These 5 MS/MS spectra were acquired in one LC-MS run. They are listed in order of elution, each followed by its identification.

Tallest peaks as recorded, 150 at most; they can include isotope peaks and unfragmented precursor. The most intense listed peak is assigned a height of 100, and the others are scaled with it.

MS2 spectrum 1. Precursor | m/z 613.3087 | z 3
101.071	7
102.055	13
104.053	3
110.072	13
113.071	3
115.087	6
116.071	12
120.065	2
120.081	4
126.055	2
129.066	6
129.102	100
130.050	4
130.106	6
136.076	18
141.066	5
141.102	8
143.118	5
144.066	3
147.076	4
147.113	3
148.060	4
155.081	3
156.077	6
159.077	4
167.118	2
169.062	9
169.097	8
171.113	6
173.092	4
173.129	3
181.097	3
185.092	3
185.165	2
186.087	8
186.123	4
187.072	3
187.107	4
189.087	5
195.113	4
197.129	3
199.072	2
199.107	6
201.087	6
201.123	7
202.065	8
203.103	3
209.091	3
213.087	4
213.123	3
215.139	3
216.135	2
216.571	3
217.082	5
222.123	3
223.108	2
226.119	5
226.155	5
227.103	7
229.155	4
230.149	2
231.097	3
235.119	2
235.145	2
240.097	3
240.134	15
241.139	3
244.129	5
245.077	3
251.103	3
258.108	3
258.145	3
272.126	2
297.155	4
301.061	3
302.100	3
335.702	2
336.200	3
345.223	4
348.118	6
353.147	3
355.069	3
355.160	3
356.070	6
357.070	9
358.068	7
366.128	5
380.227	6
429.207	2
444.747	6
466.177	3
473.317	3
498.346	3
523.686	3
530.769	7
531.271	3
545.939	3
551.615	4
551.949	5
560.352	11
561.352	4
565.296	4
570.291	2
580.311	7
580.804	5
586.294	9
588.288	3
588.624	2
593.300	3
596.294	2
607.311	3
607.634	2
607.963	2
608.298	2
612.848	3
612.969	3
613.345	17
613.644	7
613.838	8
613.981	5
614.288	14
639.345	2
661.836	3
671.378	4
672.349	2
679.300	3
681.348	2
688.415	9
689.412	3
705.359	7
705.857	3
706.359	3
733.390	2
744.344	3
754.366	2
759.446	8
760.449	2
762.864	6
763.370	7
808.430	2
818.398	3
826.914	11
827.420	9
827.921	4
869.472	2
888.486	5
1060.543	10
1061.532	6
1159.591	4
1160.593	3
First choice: GQKDSYVGDEAQSKRGI
Certainty: 99%
Mods: none
Precursor mass error: +4.2 ppm
Fragment annotation: 101.071 -> imm(Q), 102.055 -> imm(E), 136.076 -> imm(Y), 169.062 -> b2-NH3, 171.113 -> y2-H2O, 186.087 -> b2, 297.155 -> b3-NH3, 335.702 -> y6-H2O(2+), 336.200 -> y6-NH3(2+), 345.223 -> y3, 348.118 -> int DSY-H2O, 366.128 -> int DSY, 380.227 -> y7(2+), 429.207 -> b4, 444.747 -> y8(2+), 473.317 -> y4, 530.769 -> y10(2+), 531.271 -> y10(2+) M+1, 551.615 -> y15(3+), 551.949 -> y15(3+) M+1, 560.352 -> y5, 561.352 -> y5 M+1, 580.311 -> y11(2+), 607.311 -> parent-H2O(3+), 607.634 -> parent-NH3(3+), 607.963 -> parent-NH3(3+) M+1, 608.298 -> parent-NH3(3+) M+2, 661.836 -> y12(2+), 671.378 -> y6-NH3, 679.300 -> b6, 688.415 -> y6, 705.359 -> y13(2+), 705.857 -> y13(2+) M+1, 706.359 -> y13(2+) M+2, 759.446 -> y7, 760.449 -> y7 M+1, 762.864 -> y14(2+), 763.370 -> y14(2+) M+1, 818.398 -> y15-NH3(2+), 826.914 -> y15(2+), 827.420 -> y15(2+) M+1, 827.921 -> y15(2+) M+2, 888.486 -> y8, 1060.543 -> y10, 1159.591 -> y11, 1160.593 -> y11 M+1

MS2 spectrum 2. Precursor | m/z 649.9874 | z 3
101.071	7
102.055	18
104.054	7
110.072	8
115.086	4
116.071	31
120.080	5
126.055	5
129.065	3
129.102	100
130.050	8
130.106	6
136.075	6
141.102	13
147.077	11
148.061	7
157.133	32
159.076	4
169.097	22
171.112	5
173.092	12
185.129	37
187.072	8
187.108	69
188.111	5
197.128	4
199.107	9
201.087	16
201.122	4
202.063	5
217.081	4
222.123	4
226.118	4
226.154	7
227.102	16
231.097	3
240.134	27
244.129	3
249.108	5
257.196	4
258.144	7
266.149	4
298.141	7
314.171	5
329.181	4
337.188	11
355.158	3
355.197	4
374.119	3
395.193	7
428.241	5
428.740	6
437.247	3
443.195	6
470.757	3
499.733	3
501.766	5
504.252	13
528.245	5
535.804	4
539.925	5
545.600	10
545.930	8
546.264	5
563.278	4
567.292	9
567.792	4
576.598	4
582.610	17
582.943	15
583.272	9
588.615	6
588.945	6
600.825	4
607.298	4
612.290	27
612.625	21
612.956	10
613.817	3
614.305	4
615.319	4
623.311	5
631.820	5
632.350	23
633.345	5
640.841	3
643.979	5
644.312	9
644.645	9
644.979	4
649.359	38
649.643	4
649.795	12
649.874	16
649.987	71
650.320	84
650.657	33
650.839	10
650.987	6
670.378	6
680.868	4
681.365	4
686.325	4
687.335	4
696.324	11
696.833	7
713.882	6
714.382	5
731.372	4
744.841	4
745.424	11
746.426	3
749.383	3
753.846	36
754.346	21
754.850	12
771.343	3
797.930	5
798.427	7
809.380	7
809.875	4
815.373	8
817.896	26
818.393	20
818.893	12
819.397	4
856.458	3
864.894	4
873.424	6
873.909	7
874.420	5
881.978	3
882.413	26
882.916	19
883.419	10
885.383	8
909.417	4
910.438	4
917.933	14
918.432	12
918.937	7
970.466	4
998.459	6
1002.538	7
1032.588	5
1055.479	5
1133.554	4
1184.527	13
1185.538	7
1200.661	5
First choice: LAEKDEEMEQIKRNSQ
Certainty: 99%
Mods: none
Precursor mass error: +1.9 ppm
Fragment annotation: 101.071 -> imm(Q), 102.055 -> imm(E), 104.054 -> imm(M), 129.065 -> y1-H2O, 130.050 -> y1-NH3, 147.077 -> y1, 157.133 -> a2, 185.129 -> b2, 217.081 -> y2-NH3, 314.171 -> b3, 329.181 -> int AEK, 374.119 -> int DEE, 428.241 -> y7-H2O(2+), 428.740 -> y7-NH3(2+), 437.247 -> y7(2+), 501.766 -> y8(2+), 504.252 -> y4, 545.600 -> y13(3+), 545.930 -> y13(3+) M+1, 546.264 -> y13(3+) M+2, 567.292 -> y9(2+), 567.792 -> y9(2+) M+1, 588.615 -> y14(3+), 588.945 -> y14(3+) M+1, 612.290 -> y15(3+), 612.625 -> y15(3+) M+1, 612.956 -> y15(3+) M+2, 615.319 -> y5-NH3, 631.820 -> y10(2+), 632.350 -> y5, 643.979 -> parent-H2O(3+), 644.312 -> parent-NH3(3+), 644.645 -> parent-NH3(3+) M+1, 644.979 -> parent-NH3(3+) M+2, 649.987 -> parent(3+), 650.320 -> parent(3+) M+1, 650.657 -> parent(3+) M+2, 650.987 -> parent(3+) M+3, 686.325 -> b6, 687.335 -> y11-H2O(2+), 696.324 -> y11(2+), 744.841 -> y12-H2O(2+), 745.424 -> y6, 746.426 -> y6 M+1, 753.846 -> y12(2+), 754.346 -> y12(2+) M+1, 754.850 -> y12(2+) M+2, 809.380 -> y13-NH3(2+), 809.875 -> y13-NH3(2+) M+1, 815.373 -> b7, 817.896 -> y13(2+), 818.393 -> y13(2+) M+1, 818.893 -> y13(2+) M+2, 819.397 -> y13(2+) M+3, 856.458 -> y7-NH3, 873.424 -> y14-H2O(2+), 873.909 -> y14-NH3(2+), 882.413 -> y14(2+), 882.916 -> y14(2+) M+1, 883.419 -> y14(2+) M+2, 909.417 -> y15-NH3(2+), 917.933 -> y15(2+), 918.432 -> y15(2+) M+1, 918.937 -> y15(2+) M+2, 1002.538 -> y8, 1133.554 -> y9

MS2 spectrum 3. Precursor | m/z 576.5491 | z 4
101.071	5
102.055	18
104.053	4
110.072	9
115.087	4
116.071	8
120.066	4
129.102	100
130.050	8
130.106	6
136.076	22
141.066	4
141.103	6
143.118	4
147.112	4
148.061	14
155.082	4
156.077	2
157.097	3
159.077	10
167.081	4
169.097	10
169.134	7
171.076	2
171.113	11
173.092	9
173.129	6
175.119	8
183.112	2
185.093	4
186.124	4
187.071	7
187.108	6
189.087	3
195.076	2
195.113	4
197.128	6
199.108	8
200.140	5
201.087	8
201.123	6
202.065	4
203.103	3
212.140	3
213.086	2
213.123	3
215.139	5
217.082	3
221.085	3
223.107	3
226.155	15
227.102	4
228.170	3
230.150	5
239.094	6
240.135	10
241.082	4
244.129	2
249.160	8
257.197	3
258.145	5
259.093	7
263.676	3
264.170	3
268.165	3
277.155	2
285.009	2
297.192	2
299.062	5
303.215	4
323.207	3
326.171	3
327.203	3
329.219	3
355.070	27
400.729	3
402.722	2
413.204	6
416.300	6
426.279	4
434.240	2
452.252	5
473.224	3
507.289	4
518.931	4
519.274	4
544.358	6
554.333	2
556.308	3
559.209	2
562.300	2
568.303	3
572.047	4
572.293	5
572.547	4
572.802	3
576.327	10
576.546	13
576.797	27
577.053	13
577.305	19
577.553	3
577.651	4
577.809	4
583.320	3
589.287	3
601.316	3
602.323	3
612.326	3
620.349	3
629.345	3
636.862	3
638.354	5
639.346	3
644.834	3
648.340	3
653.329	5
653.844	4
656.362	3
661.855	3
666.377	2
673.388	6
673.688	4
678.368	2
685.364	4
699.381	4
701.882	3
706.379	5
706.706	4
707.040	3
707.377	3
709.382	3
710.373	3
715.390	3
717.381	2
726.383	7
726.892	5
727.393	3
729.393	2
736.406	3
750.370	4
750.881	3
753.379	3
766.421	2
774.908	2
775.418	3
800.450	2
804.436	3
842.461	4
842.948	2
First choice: GEVDRKLAEKDEEMEQIKR
Certainty: 99%
Mods: none
Precursor mass error: +3.7 ppm
Fragment annotation: 101.071 -> imm(Q), 102.055 -> imm(E), 104.053 -> imm(M), 159.077 -> a2, 175.119 -> y1, 187.071 -> b2, 200.140 -> y3-NH3(2+), 258.145 -> a3, 264.170 -> y4-NH3(2+), 303.215 -> y2, 402.722 -> y6(2+), 416.300 -> y3, 544.358 -> y4, 572.047 -> parent-H2O(4+), 572.293 -> parent-NH3(4+), 572.547 -> parent-NH3(4+) M+1, 572.802 -> parent-NH3(4+) M+2, 576.546 -> parent(4+), 576.797 -> parent(4+) M+1, 577.053 -> parent(4+) M+2, 577.305 -> parent(4+) M+3, 589.287 -> y9(2+), 612.326 -> b11-H2O(2+), 653.329 -> y10(2+), 685.364 -> b6, 706.379 -> y17(3+), 750.370 -> b13(2+), 753.379 -> y12(2+), 804.436 -> y6

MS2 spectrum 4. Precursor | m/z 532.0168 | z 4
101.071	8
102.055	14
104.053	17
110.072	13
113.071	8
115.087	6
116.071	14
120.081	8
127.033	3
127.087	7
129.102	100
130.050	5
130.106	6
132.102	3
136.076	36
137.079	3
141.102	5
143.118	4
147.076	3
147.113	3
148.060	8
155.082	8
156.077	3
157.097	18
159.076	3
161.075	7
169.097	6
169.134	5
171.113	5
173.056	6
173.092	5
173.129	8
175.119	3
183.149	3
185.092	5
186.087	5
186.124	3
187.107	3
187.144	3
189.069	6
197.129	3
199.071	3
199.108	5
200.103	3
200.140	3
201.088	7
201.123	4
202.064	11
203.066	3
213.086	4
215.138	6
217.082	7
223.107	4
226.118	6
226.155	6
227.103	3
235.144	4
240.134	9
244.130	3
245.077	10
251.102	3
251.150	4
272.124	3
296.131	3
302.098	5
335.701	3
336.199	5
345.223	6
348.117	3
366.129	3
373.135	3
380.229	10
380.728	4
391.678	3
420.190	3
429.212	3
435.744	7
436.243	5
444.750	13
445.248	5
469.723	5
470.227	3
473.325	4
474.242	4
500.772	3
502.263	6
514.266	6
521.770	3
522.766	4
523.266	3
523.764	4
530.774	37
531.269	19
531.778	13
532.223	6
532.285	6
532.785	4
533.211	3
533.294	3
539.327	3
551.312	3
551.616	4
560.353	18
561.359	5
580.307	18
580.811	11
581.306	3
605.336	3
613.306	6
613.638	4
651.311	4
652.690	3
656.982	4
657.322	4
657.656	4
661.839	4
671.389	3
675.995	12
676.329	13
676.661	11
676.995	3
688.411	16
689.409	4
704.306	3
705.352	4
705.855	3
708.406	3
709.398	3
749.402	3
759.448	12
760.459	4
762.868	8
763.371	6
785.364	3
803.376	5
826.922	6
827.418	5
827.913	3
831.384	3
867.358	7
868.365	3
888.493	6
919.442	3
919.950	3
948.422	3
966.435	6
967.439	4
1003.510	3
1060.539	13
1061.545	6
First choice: VGMGQKDSYVGDEAQSKRGI
Certainty: 99%
Mods: none
Precursor mass error: +5.2 ppm
Fragment annotation: 101.071 -> imm(Q), 102.055 -> imm(E), 104.053 -> imm(M), 129.102 -> a2, 130.106 -> a2 M+1, 132.102 -> y1, 136.076 -> imm(Y), 137.079 -> imm(Y) M+1, 157.097 -> b2, 161.075 -> int GM-CO, 171.113 -> y2-H2O, 173.056 -> int GD, 173.092 -> int EA-CO, 186.087 -> int GQ, 189.069 -> int GM, 200.103 -> int AQ, 201.088 -> int EA, 203.066 -> int DS, 217.082 -> int DE-CO, 223.107 -> int SY-CO, 244.130 -> int KD, 245.077 -> int DE, 251.102 -> int SY, 272.124 -> int VGD, 302.098 -> int GDE, 335.701 -> y6-H2O(2+), 336.199 -> y6-NH3(2+), 345.223 -> y3, 348.117 -> int DSY-H2O, 366.129 -> int DSY, 373.135 -> int GDEA, 380.229 -> y7(2+), 380.728 -> y7(2+) M+1, 429.212 -> int GQKD, 435.744 -> y8-H2O(2+), 436.243 -> y8-H2O(2+) M+1, 444.750 -> y8(2+), 445.248 -> y8(2+) M+1, 473.325 -> y4, 502.263 -> y9(2+), 521.770 -> y10-H2O(2+), 551.616 -> y15(3+), 560.353 -> y5, 561.359 -> y5 M+1, 580.307 -> y11(2+), 580.811 -> y11(2+) M+1, 613.306 -> y17(3+), 613.638 -> y17(3+) M+1, 656.982 -> y18(3+), 657.322 -> y18(3+) M+1, 657.656 -> y18(3+) M+2, 661.839 -> y12(2+), 671.389 -> y6-NH3, 675.995 -> y19(3+), 676.329 -> y19(3+) M+1, 676.661 -> y19(3+) M+2, 676.995 -> y19(3+) M+3, 688.411 -> y6, 689.409 -> y6 M+1, 705.352 -> y13(2+), 705.855 -> y13(2+) M+1, 759.448 -> y7, 762.868 -> y14(2+), 763.371 -> y14(2+) M+1, 785.364 -> b8-H2O, 803.376 -> b8, 826.922 -> y15(2+), 827.418 -> y15(2+) M+1, 827.913 -> y15(2+) M+2, 888.493 -> y8, 948.422 -> b9-H2O, 966.435 -> b9, 967.439 -> b9 M+1, 1003.510 -> y9, 1060.539 -> y10, 1061.545 -> y10 M+1

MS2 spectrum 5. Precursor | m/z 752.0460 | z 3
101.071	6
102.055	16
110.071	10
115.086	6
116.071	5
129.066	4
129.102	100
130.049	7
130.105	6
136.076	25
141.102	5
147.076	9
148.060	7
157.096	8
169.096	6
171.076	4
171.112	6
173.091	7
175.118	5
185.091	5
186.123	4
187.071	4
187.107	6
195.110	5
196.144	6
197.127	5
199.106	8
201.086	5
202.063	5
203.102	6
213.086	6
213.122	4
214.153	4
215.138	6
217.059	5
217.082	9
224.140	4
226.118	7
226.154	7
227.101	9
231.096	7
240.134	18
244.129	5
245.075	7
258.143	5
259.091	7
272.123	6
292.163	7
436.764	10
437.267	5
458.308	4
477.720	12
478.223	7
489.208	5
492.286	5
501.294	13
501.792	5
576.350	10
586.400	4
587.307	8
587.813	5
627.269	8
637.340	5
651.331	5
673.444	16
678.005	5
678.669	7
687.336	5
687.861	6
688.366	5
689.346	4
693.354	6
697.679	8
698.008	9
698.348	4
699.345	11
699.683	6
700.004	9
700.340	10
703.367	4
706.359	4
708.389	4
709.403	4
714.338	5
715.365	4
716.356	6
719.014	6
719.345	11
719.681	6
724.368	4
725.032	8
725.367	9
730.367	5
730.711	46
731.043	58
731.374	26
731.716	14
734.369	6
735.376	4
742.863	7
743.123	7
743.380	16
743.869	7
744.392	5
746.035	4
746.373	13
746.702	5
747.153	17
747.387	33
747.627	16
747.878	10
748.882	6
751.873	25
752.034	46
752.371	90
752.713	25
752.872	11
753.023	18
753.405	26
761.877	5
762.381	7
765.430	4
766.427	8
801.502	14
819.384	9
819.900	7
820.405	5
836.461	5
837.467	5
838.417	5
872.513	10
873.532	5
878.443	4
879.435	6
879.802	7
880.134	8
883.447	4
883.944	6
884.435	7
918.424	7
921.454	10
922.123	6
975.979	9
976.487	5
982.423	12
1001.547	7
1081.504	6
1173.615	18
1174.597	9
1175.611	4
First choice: VGM(ox)GQKDSYVGDEAQSKRGIL
Certainty: 90%
Mods: oxidation on M3
Precursor mass error: +4.5 ppm
Fragment annotation: 101.071 -> imm(Q), 102.055 -> imm(E), 129.102 -> a2, 130.105 -> a2 M+1, 136.076 -> imm(Y), 157.096 -> b2, 240.134 -> b3-CH4SO, 272.123 -> int VGD, 436.764 -> y8(2+), 437.267 -> y8(2+) M+1, 458.308 -> y4, 489.208 -> b5, 492.286 -> y9-H2O(2+), 501.294 -> y9(2+), 501.792 -> y9(2+) M+1, 586.400 -> y5, 587.307 -> y11(2+), 587.813 -> y11(2+) M+1, 627.269 -> b12(2+), 673.444 -> y6, 700.004 -> y19(3+), 700.340 -> y19(3+) M+1, 714.338 -> b7-H2O, 719.014 -> y20(3+), 719.345 -> y20(3+) M+1, 719.681 -> y20(3+) M+2, 746.035 -> parent-H2O(3+), 746.373 -> parent-NH3(3+), 746.702 -> parent-NH3(3+) M+1, 752.034 -> parent(3+), 752.371 -> parent(3+) M+1, 761.877 -> y14(2+), 762.381 -> y14(2+) M+1, 801.502 -> y7, 872.513 -> y8, 883.447 -> y16(2+), 883.944 -> y16(2+) M+1, 918.424 -> b9-CH4SO, 975.979 -> y18(2+), 976.487 -> y18(2+) M+1, 982.423 -> b9, 1001.547 -> y9, 1081.504 -> b10, 1173.615 -> y11

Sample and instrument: The analysed material came from Siniperca chuatsi. Recorded for this sample: material: fermented fish (Chouguiyu); treatment: spontaneous fermentation; time: 8 days fermentation; extract: peptide extract (0.01 M HCl, ethanol deproteinised). Note that the peptides were measured with no protease digestion. The peptide ions were fragmented by HCD; the mass spectrometer was Q Exactive HF.